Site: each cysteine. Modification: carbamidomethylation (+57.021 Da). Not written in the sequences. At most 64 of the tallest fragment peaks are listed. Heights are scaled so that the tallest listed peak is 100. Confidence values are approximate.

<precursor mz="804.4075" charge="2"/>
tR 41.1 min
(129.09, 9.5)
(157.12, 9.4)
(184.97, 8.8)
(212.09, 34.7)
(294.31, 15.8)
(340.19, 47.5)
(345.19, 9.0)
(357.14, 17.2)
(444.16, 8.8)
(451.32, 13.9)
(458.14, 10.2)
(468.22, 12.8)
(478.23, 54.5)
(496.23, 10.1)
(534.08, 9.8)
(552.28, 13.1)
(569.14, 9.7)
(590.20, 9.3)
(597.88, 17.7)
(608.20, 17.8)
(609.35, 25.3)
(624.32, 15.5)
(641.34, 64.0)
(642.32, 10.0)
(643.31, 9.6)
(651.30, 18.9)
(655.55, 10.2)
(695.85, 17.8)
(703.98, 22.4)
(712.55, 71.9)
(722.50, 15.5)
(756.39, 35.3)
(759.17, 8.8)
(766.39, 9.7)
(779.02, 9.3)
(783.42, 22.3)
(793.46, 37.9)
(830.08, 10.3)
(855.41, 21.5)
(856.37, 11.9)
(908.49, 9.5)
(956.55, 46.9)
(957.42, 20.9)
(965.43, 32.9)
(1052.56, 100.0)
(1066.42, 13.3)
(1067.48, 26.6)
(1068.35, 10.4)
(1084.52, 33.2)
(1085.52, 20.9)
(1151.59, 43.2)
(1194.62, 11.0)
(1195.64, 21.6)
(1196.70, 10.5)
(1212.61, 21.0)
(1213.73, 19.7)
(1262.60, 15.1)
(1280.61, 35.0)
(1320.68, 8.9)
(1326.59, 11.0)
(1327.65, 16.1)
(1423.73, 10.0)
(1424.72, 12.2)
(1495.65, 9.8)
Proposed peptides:
#1 ALPNQQTVDYPSFK	99%
PTMs: none | Elemental formula: C73H110N18O23 | Explained intensity: 42% | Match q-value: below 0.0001 | Order not fixed by the main ion series: A1-L2, P11-S12, F13-K14
Ion assignments: 129.09 y1-H2O | 157.12 a2 | 294.31 y2 | 478.23 y4 | 496.23 a5 | 624.32 a6 or y5-NH3 | 641.34 y5 | 642.32 y5 13C | 712.55 y12(2+) | 756.39 y6 | 855.41 y7 | 856.37 y7 13C | 956.55 y8 | 957.42 y8 13C | 1067.48 y9-NH3 | 1068.35 y9-NH3 13C | 1084.52 y9 | 1085.52 y9 13C | 1194.62 y10-H2O | 1212.61 y10 | 1213.73 y10 13C | 1326.59 y11 | 1423.73 y12

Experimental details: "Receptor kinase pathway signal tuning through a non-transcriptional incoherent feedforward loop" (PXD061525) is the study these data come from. Species sampled: Arabidopsis thaliana. Recorded for this sample: treatment: CLE45 peptide; material: roots; dose: 20 nM; time: 3 h treatment; extract: anti-GFP immunoprecipitate, gel lane 15-250 kDa. Proteolysis was carried out with trypsin. Note that the instrument was Orbitrap Fusion. Fragments were measured at unit resolution, so match them within 0.5 m/z.